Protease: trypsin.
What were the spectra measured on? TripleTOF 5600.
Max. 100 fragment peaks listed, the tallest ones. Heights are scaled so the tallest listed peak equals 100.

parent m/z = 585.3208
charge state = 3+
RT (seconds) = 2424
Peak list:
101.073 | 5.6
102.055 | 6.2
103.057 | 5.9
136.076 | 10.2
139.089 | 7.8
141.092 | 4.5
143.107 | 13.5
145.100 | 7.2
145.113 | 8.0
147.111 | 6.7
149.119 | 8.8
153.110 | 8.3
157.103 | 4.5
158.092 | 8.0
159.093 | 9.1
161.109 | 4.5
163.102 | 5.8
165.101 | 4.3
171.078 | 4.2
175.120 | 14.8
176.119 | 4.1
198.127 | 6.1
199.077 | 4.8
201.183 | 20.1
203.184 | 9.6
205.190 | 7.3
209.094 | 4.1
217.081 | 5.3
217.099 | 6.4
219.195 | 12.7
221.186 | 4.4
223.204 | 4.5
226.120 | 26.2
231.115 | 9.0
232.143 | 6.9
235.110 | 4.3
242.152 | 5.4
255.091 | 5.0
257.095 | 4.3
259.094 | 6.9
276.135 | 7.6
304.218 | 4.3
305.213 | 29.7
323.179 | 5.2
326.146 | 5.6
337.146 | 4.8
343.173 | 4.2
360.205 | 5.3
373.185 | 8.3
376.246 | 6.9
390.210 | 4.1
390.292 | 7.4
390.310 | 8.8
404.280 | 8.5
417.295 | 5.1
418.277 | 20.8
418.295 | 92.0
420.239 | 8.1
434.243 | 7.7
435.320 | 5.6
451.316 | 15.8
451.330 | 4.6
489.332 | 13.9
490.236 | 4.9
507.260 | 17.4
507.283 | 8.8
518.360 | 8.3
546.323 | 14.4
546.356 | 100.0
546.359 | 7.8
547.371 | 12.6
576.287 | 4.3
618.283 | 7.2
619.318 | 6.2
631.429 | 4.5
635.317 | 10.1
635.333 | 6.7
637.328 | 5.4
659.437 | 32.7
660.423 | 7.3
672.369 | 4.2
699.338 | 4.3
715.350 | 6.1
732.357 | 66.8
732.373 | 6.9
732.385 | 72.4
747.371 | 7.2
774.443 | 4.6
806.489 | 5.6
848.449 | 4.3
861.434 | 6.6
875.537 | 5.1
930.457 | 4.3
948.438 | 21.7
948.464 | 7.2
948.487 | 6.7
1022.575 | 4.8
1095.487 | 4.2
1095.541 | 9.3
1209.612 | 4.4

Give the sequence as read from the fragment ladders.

Precursor m/z 585.3208 at 3+ works out to 1752.941 Da neutral mass.

y ions, from the C-terminus, starting at water plus a proton (19.018):
y1 175.120: +156.102 = R
y2 232.143: +57.023 = G
y3 360.205: +128.062 = Q
y4 507.260: +147.055 = F
y5 635.333: +128.073 = Q
y6 732.373: +97.040 = P
y7 861.434: +129.061 = E
y8 948.464: +87.030 = S
y9 1095.541: +147.077 = F
End of the y ladder to MH+: 658.41 = a gap, not read here

b ions: N-terminus first, starting mass one proton (1.007):
b1 418.295: +417.288 = L/I with the terminal +304.21
b2 546.356: +128.061 = Q
b3 659.437: +113.081 = L/I
b? 1022.575: +363.138 = a gap, not read here

The matching peptide is (itraq8)-IQLFSEPQFQGR; 1752.947 Da is its calculated mass. Caveat: nothing in these steps tells L from I.

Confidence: 99%
Interpreted peaks:
imm. Q: 101.073
imm. E: 102.055
y1-NH3: 158.092
y1: 175.120
y2: 232.143
whole tag: 305.213
y3-NH3: 343.173
y3: 360.205
a1: 390.310
b1: 418.295
y4-NH3: 490.236
y4: 507.260
a2: 518.360
b2: 546.356
y5: 635.333
b3: 659.437
y6-NH3: 715.350
y6: 732.373
y7: 861.434
b5-H2O: 875.537
y8-H2O: 930.457
y8: 948.464
b6: 1022.575
y9: 1095.541